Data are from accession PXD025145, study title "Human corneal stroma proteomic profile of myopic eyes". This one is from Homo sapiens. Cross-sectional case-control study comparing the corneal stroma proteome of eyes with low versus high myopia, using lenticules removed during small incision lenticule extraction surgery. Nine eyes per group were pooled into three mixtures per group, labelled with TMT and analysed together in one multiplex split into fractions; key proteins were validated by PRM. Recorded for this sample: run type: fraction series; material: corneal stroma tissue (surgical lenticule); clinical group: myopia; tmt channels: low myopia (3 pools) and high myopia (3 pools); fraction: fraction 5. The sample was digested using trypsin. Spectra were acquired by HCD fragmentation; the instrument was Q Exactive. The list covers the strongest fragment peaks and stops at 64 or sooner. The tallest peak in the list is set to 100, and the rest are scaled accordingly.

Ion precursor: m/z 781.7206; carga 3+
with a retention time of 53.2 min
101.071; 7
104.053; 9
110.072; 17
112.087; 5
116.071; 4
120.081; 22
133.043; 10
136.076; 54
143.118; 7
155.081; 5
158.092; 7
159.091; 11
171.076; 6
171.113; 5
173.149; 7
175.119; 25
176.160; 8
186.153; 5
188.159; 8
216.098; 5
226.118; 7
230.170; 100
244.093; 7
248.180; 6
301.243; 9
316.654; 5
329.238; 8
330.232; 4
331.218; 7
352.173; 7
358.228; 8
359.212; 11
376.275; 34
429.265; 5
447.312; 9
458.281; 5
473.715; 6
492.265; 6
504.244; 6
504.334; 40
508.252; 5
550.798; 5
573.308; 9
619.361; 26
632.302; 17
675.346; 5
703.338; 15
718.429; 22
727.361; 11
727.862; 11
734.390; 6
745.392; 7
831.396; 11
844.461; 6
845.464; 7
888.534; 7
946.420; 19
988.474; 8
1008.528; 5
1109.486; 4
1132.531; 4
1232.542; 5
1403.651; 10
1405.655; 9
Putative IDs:
1. (tmt)-GGC(cam)QAQDYTGGMGIVN(deam)GAK(tmt) | high
Modifications: a TMT 6/10/11-plex tag on the N-terminus, carbamidomethylation on C3, deamidation on N16 and a TMT 6/10/11-plex tag on K19
Mass error: -0.0 ppm
Bond coverage: 12 of 18
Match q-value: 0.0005
Source protein: Adipocyte enhancer-binding protein 1 (AEBP1, Q8IUX7)
Protein's organism: Homo sapiens
Precursor neutral mass: 2342.140 Da
Residues whose order the peaks leave open: G1-C3, T9-M12, G13-I14
What each peak is:
101.071; 7 (Imm-Q)
104.053; 9 (Imm-M)
110.072; 17 (?)
112.087; 5 (?)
116.071; 4 (?)
120.081; 22 (?)
133.043; 10 (Imm-C(cam))
136.076; 54 (Imm-Y)
143.118; 7 (?)
155.081; 5 (?)
158.092; 7 (?)
159.091; 11 (?)
171.076; 6 (?)
171.113; 5 (?)
173.149; 7 (?)
175.119; 25 (?)
176.160; 8 (?)
186.153; 5 (?)
188.159; 8 (?)
216.098; 5 (int(TGG))
226.118; 7 (?)
230.170; 100 (tag ion)
244.093; 7 (int(N(deam)GA))
248.180; 6 (?)
301.243; 9 (?)
316.654; 5 (?)
329.238; 8 (?)
330.232; 4 (?)
331.218; 7 (?)
352.173; 7 (?)
358.228; 8 (?)
359.212; 11 (?)
376.275; 34 (y1)
429.265; 5 (?)
447.312; 9 (y2)
458.281; 5 (?)
473.715; 6 (?)
492.265; 6 (?)
504.244; 6 (b3)
504.334; 40 (y3)
508.252; 5 (?)
550.798; 5 (?)
573.308; 9 (?)
619.361; 26 (y4)
632.302; 17 (b4)
675.346; 5 (a5)
703.338; 15 (b5)
718.429; 22 (y5)
727.361; 11 (?)
727.862; 11 (?)
734.390; 6 (?)
745.392; 7 (?)
831.396; 11 (b6)
844.461; 6 (?)
845.464; 7 (?)
888.534; 7 (y7)
946.420; 19 (b7)
988.474; 8 (?)
1008.528; 5 (?)
1109.486; 4 (b8)
1132.531; 4 (?)
1232.542; 5 (?)
1403.651; 10 (?)
1405.655; 9 (?)